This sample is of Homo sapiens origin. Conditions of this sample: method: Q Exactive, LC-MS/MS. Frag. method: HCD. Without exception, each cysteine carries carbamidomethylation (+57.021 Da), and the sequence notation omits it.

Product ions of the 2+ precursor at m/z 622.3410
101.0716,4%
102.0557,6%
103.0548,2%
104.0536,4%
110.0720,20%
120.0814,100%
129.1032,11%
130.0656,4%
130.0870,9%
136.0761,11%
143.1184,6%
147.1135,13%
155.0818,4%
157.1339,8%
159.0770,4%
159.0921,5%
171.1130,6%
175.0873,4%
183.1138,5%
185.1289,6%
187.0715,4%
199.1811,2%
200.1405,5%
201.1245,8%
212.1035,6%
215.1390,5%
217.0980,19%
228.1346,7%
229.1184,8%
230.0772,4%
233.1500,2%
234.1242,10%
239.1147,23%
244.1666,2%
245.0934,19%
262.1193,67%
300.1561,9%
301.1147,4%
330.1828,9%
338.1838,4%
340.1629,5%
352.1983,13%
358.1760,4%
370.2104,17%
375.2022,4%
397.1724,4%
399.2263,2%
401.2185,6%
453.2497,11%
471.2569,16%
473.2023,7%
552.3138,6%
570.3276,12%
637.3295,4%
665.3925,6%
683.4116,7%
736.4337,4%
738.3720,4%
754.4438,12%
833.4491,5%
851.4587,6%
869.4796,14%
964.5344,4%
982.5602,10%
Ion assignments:
233.1500 y2
370.2104 y3
471.2569 y4
570.3276 y5
683.4116 y6
754.4438 y7
869.4796 y8
982.5602 y9
262.1193 b2
375.2022 b3
215.1390 y2-H2O
352.1983 y3-H2O
453.2497 y4-H2O
552.3138 y5-H2O
665.3925 y6-H2O
736.4337 y7-H2O
851.4587 y8-H2O
245.0934 b2-NH3
358.1760 b3-NH3
473.2023 b4-NH3
234.1242 a2
157.1339 int. AL-CO
159.0770 int. DA-CO
183.1138 int. VT-H2O
185.1289 int. AL
187.0715 int. DA
200.1405 int. NL-CO
201.1245 int. VT
228.1346 int. NL
229.1184 int. LD
239.1147 int. TH
300.1561 int. LDA
338.1838 int. VTH
340.1629 int. THT
399.2263 int. DALV
110.0720 immonium H
120.0814 immonium F
Candidate: FNLDALVTHTL - 99%
PTMs: none
Molecular formula: C57H90N14O17
Calculated mass: 1242.6608 Da
Bond coverage: 8 of 10
From protein: All-trans-retinol dehydrogenase [NAD(+)] ADH4 (ADH4, P08319)
Protein's organism: Homo sapiens
Residues whose order the peaks leave open: F1-N2, T10-L11